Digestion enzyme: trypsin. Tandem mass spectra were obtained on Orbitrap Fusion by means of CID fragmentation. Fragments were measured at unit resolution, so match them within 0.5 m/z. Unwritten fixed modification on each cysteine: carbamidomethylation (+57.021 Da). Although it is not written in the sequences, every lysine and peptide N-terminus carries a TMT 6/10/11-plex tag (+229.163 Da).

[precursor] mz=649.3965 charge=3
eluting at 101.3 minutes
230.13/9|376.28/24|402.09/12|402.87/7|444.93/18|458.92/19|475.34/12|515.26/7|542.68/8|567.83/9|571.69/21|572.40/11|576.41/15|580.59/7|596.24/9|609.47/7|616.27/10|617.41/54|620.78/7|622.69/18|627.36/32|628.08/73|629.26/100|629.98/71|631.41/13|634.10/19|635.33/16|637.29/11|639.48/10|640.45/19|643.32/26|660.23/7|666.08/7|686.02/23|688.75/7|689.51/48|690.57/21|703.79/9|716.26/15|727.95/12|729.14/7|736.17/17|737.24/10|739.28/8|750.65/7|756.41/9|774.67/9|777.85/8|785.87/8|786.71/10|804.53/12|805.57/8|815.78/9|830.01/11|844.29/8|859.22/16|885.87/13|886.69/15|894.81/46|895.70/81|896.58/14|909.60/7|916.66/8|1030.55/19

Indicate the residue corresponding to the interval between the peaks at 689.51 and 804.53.
Delta = 115.02; match: aspartate (D) (residue mass 115.03).

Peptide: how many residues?
11 residues long.

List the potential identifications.
SEKLPEDLTVK
Conf.: confident
Runners-up: none found

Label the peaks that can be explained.
376.28 is y1, 475.34 is y2, 576.41 is y3, 689.51 is y4, 804.53 is y5, 1030.55 is y7, 815.78 is y10++, 916.66 is b4, 629.26 is b7++, 686.02 is b8++, 785.87 is b10++, 690.57 is y4 iso1, 805.57 is y5 iso1

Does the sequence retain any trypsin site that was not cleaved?
Count: 1. Location: after K3.